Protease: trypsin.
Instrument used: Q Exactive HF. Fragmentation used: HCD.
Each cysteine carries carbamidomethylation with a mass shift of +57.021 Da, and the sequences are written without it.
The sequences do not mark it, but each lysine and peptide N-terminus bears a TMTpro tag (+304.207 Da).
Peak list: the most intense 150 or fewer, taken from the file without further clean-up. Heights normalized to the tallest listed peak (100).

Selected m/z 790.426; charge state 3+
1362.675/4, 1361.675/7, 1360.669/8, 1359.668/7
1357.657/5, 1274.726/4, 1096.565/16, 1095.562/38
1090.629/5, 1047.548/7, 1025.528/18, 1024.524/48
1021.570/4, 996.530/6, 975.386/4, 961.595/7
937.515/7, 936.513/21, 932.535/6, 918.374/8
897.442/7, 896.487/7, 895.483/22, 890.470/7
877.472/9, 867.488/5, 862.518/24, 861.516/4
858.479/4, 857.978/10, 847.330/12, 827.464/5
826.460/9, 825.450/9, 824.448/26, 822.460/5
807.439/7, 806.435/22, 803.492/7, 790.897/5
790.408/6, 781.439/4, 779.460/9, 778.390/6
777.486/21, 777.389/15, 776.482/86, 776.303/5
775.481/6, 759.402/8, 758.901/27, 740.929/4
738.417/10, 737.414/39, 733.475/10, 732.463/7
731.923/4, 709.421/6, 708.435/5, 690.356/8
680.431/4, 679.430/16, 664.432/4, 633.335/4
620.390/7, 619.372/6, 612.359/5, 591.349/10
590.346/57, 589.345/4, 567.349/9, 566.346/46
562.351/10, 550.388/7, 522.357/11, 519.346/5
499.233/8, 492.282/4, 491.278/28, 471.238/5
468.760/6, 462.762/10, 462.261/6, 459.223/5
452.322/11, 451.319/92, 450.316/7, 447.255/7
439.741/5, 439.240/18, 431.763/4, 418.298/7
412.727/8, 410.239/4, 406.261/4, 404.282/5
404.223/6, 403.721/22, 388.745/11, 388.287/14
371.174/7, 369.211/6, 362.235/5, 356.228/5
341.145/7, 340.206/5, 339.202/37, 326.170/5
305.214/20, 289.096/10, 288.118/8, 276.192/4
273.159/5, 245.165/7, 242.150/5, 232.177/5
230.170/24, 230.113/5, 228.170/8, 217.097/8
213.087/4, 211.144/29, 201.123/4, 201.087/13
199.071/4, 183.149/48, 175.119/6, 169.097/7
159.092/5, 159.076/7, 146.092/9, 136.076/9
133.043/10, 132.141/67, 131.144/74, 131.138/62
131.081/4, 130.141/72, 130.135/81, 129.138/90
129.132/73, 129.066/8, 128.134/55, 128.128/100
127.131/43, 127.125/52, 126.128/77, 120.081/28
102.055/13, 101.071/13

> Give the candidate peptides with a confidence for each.
GEVFSAEAPLQCPLDK [0.99]

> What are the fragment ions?
451.319: y1 | 566.346: y2 | 679.430: y3 | 776.482: y4 | 388.745: y4 2+ | 936.513: y5 | 468.760: y5 2+ | 890.470: y13 2+ | 362.235: b1 | 491.278: b2 | 590.346: b3 | 737.414: b4 | 824.448: b5 | 895.483: b6 | 1024.524: b7 | 1095.562: b8 | 1047.548: y6-NH3 | 806.435: b5-H2O | 877.472: b6-H2O | 562.351: a3 | 709.421: a4 | 867.488: a6 | 996.530: a7 | 131.081: int SA-CO | 159.076: int SA | 169.097: int AP | 183.149: int PL-CO | 201.087: int AE | 211.144: int PL | 242.150: int LQ | 288.118: int SAE | 289.096: int QC | 326.170: int PLD | 339.202: int PLQ | 371.174: int CPL | 410.239: int APLQ | 499.233: int PLQC | 101.071: immonium Q | 102.055: immonium E | 120.081: immonium F | 133.043: immonium C(cam) | 305.214: tag ion | 126.128: reporter ion | 127.125: reporter ion | 127.131: reporter ion | 128.128: reporter ion | 128.134: reporter ion | 129.132: reporter ion | 129.138: reporter ion | 130.135: reporter ion | 130.141: reporter ion | 131.138: reporter ion | 131.144: reporter ion | 132.141: reporter ion | 340.206: int PLQ isotope | 452.322: y1 isotope | 492.282: b2 isotope | 567.349: y2 isotope | 591.349: b3 isotope | 680.431: y3 isotope | 738.417: b4 isotope | 777.486: y4 isotope | 807.439: b5-H2O isotope | 825.450: b5 isotope | 826.460: b5 2nd isotope | 827.464: b5 3rd isotope | 896.487: b6 isotope | 937.515: y5 isotope | 1025.528: b7 isotope | 1096.565: b8 isotope

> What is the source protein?
Enhancer of mRNA-decapping protein 4 (VCS, Q9LTT8), residues 329 to 344; it is shared, with other genes numbering 3.